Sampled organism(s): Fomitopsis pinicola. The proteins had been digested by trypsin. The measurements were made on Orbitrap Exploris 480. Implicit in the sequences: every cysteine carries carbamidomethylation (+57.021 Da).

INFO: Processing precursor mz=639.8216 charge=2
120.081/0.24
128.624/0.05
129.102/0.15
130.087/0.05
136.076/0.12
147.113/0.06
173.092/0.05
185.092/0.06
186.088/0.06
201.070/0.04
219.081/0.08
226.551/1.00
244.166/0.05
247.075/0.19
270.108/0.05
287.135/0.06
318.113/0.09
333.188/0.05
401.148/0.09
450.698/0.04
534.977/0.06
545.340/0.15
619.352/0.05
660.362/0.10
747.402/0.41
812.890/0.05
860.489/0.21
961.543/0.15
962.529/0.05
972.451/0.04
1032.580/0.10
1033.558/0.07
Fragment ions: y7 (747.402); y8 (860.489); b2 (247.075); y9 (961.543); y5 (545.340); y10 (1032.580); y6 (660.362); b4-18 (401.148); b3 (318.113); a2 (219.081); internal-AT (173.092); y3 (333.188)
Proposed peptide: MDATISDLVTGR [99%]
Mods: none | Molecular formula: C52H91N15O20S | Monoisotopic mass: 1277.6286 Da | Error: +0.1 ppm | Matched intensity: 41% | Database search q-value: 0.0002 | Neutral mass: 1277.629 Da | Residues whose order the peaks leave open: M1-D2, L8-V9, T10-R12